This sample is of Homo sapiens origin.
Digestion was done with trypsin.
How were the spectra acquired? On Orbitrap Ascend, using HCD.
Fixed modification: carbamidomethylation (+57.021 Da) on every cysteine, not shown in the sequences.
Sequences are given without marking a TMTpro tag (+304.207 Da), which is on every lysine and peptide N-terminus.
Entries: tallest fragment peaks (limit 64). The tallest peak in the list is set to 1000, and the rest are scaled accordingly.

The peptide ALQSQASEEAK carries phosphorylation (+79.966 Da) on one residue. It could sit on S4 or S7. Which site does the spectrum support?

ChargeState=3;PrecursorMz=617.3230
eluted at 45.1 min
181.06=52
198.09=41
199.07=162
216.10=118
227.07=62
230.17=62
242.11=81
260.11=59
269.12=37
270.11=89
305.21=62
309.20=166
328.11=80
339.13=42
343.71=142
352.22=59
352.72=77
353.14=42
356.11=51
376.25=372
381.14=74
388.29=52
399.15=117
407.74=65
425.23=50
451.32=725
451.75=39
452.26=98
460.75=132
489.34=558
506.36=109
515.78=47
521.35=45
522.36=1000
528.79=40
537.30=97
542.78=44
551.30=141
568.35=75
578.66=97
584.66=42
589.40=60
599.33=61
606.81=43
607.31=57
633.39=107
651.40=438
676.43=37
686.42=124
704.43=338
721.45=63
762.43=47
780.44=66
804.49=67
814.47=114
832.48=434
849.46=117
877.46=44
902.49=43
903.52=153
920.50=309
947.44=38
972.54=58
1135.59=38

The ions b4 at 704.43, b5 at 832.48 and b6 at 903.52 fit S7 and not S4. So it is S7: ALQSQAS(+79.97)EEAK.

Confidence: 0.99
Assigned peaks: 522.36 (y2) | 451.32 (y1) | 489.34 (b2) | 651.40 (y3) | 832.48 (b5) | 376.25 (b1) | 704.43 (b4) | 920.50 (y6-H3PO4) | 903.52 (b6) | 460.75 (y6-H3PO4^2) | 686.42 (b4-H2O) | 216.10 (int. QS) | 849.46 (y5-H3PO4) | 814.47 (b5-H2O) | 633.39 (y3-H2O) | 804.49 (a5) | 780.44 (y4) | 305.21 (whole tag) | 589.40 (a3) | 972.54 (b7-H3PO4) | 425.23 (y5-H3PO4^2) | 762.43 (y4-H2O) | 584.66 (precursor-H3PO4^3) | 198.09 (int. QS-H2O) | 947.44 (y5) | 1135.59 (y8-H3PO4) | 676.43 (a4)